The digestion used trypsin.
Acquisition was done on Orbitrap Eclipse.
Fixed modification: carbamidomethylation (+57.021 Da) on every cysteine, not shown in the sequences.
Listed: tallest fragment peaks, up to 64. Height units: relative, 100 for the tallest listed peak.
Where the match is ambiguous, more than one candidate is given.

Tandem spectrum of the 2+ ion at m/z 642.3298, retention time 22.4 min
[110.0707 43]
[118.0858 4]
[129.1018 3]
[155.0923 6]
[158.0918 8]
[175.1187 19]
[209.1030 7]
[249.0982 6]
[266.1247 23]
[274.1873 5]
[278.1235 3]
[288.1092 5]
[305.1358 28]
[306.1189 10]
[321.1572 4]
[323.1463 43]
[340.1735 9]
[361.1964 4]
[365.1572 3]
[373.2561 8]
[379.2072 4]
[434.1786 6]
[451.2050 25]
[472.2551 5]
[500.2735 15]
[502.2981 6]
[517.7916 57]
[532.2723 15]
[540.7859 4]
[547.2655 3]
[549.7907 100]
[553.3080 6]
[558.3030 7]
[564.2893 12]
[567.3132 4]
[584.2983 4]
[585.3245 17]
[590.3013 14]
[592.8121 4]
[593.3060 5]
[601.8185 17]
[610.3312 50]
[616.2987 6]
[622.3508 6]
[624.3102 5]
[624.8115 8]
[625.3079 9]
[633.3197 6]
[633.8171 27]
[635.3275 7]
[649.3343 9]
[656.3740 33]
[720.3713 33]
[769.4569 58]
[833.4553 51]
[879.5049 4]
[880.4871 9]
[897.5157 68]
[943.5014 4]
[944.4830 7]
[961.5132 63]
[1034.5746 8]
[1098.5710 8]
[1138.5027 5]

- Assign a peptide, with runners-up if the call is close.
  NAHQLAM[Oxidation]EVVR
Match probability: 0.99

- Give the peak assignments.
  175.1187 y1, 274.1873 y2, 373.2561 y3, 502.2981 y4, 649.3343 y5, 720.3713 y6, 833.4553 y7, 961.5132 y8, 1098.5710 y9, 549.7907 y9++, 323.1463 b3, 451.2050 b4, 564.2893 b5, 635.3275 b6, 656.3740 y6-CH4SO, 769.4569 y7-CH4SO, 897.5157 y8-CH4SO, 943.5014 y8-H2O, 944.4830 y8-NH3, 472.2551 y8-H2O++, 1034.5746 y9-CH4SO, 517.7916 y9-CH4SO++, 540.7859 y9-H2O++, 305.1358 b3-H2O, 306.1189 b3-NH3, 434.1786 b4-NH3, 547.2655 b5-NH3, 158.0918 a2, 610.3312 precursor-CH4SO++, 633.3197 precursor-H2O++, 633.8171 precursor-NH3++, 209.1030 int(AH), 266.1247 int(HQ), 379.2072 int(HQL), 110.0707 immonium H

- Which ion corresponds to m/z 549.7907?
  m/z 549.7907 corresponds to y9++, i.e. the last 9 residues (HQLAMEVVR), charge 2+.